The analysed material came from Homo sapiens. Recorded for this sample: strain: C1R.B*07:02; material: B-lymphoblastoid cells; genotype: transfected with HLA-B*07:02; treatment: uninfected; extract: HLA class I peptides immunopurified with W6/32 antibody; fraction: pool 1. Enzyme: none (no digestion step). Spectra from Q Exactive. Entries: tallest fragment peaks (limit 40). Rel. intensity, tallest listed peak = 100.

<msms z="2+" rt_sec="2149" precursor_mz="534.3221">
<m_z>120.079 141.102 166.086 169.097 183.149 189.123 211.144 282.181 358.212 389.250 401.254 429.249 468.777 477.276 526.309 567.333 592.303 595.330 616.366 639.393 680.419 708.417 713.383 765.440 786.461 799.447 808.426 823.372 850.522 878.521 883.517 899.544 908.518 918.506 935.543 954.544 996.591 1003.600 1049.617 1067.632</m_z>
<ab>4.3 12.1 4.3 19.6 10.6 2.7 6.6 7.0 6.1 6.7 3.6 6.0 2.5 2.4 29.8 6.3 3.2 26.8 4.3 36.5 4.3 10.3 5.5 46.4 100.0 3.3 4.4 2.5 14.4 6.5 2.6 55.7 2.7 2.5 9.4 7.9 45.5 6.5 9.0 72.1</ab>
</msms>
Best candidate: APIFLHRTL [99%]
Formula: C51H82N14O11
Explained intensity: 69%
Bond coverage: 7 of 8
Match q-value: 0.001
Species: Homo sapiens
Observed mass: 1066.630 Da
Matched peaks:
y_6	786.461
p	1067.632
y_7	899.544
y_8	996.591
y_5	639.393
y_4	526.309
b_2	169.097
a_2	141.102
int. PI-CO	183.149
b_3	282.181
y_3	389.250
int. PI	211.144
int. PIF	358.212
b_4	429.249
immonium F	120.079
a_4	401.254
b_8++	468.777